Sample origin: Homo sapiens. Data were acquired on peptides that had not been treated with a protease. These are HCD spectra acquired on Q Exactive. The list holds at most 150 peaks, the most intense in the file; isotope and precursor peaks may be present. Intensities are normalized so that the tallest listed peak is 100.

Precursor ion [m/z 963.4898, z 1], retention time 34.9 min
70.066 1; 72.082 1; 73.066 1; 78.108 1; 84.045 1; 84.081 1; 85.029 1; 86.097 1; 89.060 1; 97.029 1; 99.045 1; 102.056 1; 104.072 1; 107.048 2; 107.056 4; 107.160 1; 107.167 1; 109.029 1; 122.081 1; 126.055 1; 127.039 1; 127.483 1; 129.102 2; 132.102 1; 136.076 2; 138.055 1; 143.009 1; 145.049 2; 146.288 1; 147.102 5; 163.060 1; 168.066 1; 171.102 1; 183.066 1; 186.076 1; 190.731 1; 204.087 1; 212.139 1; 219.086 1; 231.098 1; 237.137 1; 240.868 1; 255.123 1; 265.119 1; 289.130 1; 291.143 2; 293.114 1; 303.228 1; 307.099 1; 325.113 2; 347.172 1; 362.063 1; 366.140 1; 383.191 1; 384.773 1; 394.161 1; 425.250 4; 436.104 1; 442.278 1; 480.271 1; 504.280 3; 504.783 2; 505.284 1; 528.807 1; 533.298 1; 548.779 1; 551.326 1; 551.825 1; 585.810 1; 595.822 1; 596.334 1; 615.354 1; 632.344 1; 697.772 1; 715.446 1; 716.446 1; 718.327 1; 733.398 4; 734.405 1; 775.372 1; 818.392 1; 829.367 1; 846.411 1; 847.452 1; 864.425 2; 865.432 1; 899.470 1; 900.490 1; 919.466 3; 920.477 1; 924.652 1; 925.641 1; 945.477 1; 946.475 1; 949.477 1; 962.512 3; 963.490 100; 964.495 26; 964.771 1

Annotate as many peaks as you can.
y(4) 442.278
y(6) +YQ 733.398
b(2) +TE 231.098
b(3) +Y 394.161
b(6) +QPR 775.372
b(7) +A 846.411
y(4)-NH3 425.250
p-H2O 945.477
p 963.490
Imm-P 70.066
Imm-V 72.082
Imm-E-H2O 84.045
Imm-E 102.056
Imm-Y 136.076
y(6) M+1 734.405
p M+1 964.495

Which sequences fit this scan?
TEYQPRAV [probable, 95%]

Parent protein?
Polycomb group protein ASXL1 (ASXL1, Q8IXJ9), residues 1085 to 1092.

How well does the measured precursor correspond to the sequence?
The deviation from the calculated m/z of 963.4894 is +0.4 ppm.

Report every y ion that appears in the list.
y4 and y6.

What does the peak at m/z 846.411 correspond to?
At m/z 846.411: b(7), corresponding to the first 7 residues (TEYQPRA), charge 1+.